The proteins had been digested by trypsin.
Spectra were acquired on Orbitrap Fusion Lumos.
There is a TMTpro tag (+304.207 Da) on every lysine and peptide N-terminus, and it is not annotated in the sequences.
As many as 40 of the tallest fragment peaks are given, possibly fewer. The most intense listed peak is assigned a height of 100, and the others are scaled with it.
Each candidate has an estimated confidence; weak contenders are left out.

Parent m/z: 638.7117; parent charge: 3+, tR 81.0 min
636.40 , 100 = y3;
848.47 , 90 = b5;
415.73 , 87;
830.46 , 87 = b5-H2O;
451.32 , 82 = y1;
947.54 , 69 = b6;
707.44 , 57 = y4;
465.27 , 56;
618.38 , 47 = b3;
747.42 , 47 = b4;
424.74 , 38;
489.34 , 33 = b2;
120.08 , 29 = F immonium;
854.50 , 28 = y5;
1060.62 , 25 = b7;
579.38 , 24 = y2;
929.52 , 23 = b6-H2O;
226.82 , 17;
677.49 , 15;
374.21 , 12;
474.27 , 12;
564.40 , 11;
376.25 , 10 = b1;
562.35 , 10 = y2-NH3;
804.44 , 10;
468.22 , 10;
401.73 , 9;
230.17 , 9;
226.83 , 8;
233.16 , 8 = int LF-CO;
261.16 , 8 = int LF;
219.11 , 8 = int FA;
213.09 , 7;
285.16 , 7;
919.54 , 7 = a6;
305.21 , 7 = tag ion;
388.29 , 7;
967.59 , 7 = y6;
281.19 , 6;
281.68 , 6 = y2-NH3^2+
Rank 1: ALEETVLFAGQK (high, 99%)
Modifications: only the fixed ones
Elemental formula: C75[13C]14H146N16[15N]4O25
Calculated monoisotopic mass: 1913.1119 Da
Mass error: +0.7 ppm
Backbone bonds with an ion: 11 of 11
Observed mass: 1913.113 Da
Residues whose order the peaks leave open: none